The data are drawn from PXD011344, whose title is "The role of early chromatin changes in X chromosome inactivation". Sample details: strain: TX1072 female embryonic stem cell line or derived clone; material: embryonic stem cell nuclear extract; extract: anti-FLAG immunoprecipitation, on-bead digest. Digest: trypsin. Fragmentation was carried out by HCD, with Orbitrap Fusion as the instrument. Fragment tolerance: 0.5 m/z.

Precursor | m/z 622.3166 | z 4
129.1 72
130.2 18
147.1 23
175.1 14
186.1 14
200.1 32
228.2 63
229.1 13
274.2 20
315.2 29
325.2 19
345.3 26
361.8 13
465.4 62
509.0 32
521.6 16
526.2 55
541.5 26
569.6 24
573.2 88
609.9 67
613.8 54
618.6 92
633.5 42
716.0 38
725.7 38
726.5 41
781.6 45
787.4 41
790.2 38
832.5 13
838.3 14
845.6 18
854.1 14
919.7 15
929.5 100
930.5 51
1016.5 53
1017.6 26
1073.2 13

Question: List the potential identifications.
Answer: KNVLGHMQQGGAPSPFDRNFGTK
P(correct): 0.99

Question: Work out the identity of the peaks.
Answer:
| m/z | ion |
|---|---|
| 147.1 | y1 |
| 361.8 | y6++ |
| 541.5 | y9++ |
| 633.5 | y11++ |
| 465.4 | y13+++ |
| 725.7 | y14++ |
| 790.2 | y15++ |
| 854.1 | y16++ |
| 919.7 | y17++ |
| 1016.5 | y19++ |
| 1073.2 | y20++ |
| 716.0 | y20+++ |
| 228.2 | b4++ |
| 129.1 | y1-H2O |
| 325.2 | b6++ or b3-NH3 |

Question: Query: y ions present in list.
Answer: y1, y6, y9, y11, y13, y14, y15, y16, y17, y19 and y20.

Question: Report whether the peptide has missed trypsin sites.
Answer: The count is 2, after K1 and R18.

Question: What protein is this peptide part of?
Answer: ATP-dependent 6-phosphofructokinase, platelet type (Pfkp, Q9WUA3), residues 665 to 687.